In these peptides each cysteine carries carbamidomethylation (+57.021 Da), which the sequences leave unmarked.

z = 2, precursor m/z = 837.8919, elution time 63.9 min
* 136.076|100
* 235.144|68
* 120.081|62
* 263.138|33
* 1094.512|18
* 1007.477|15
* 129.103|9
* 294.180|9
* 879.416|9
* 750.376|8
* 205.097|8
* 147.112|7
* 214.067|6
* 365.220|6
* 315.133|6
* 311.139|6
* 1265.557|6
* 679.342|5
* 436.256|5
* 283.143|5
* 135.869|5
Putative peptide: VYFGNSGAEANEAAFK
Confidence: 0.99
Modified residues: none
Formula: C75H107N19O25
Precursor mass error: +0.4 ppm
Share of listed intensity explained: 96%
Bond coverage: 11 of 15
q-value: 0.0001
Protein: Acetylornithine aminotransferase (argD, A0A147F1T5)
Location: 103-118
Observed mass: 1673.769 Da
Order not fixed by the main ion series: V1-Y2, G4-N5, G7-A8, N11-E12
Peaks accounted for: 120.08 (imm(F)), 129.10 (y1-H2O), 136.08 (imm(Y)), 147.11 (y1), 205.10 (FG internal), 235.14 (a2), 263.14 (b2), 283.14 (YF-CO internal), 294.18 (y2), 311.14 (YF internal), 365.22 (y3), 436.26 (y4), 679.34 (y6), 750.38 (y7), 879.42 (y8), 1007.48 (y10), 1094.51 (y11), 1265.56 (y13)

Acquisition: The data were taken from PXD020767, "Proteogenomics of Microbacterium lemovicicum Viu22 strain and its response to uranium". Organism of origin: Microbacterium sp. LEw-1055. Conditions of this sample: strain: Viu22. Protease: trypsin. Instrument used: Q Exactive HF.